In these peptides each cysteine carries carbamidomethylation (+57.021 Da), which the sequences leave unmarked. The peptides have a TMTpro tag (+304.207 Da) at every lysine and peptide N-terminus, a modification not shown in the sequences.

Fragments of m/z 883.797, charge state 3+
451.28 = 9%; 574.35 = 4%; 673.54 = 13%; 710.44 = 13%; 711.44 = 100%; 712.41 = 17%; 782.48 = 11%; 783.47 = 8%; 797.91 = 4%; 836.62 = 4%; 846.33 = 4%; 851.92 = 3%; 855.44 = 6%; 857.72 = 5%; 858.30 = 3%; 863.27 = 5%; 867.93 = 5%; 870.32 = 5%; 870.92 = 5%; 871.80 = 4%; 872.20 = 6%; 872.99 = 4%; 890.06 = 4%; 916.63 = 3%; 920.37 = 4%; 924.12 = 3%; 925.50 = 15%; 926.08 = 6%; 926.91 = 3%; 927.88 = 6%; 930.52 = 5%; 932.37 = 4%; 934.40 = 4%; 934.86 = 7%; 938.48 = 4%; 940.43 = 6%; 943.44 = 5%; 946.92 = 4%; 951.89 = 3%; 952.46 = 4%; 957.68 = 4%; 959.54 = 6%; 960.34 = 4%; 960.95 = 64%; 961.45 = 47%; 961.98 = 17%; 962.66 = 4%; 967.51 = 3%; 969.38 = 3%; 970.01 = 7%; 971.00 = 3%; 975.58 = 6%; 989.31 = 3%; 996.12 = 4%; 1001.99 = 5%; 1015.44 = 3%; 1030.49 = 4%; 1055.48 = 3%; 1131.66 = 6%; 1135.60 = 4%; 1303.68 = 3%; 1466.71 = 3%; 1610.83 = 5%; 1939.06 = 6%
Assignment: GVLVGNWTGDYQDGTAPYK (confidence 99%)
Modified residues: only the fixed ones
Theoretical neutral mass: 2648.3732 Da
Intensity explained: 49%
Stretches of unproven order: G1-L3, G5-T8, G9-D10, G14-T15, P17-Y18
Ions assigned: 451.28 (y1), 711.44 (y3), 782.48 (y4), 940.43 (y6), 1055.48 (y7), 574.35 (b3), 673.54 (b4), 1131.66 (b8), 1303.68 (b10), 1466.71 (b11), 797.91 (b12^2), 855.44 (b13^2), 934.40 (b15^2), 1939.06 (b16), 970.01 (b16^2), 1135.60 (y18-18^2), 925.50 (b15-18^2), 961.45 (b16-18^2), 712.41 (y3 isotope)

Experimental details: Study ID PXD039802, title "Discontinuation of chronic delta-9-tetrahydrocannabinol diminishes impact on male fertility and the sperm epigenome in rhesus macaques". The origin of the sample is Macaca mulatta. Sample conditions: run type: fraction series; material: seminal fluid; mixed conditions: pre-THC, moderate THC, heavy THC and post-discontinuation samples plus pooled reference. Digestion was done with trypsin. Instrument | Orbitrap Fusion. Expect fragment mass errors of up to 0.5 m/z.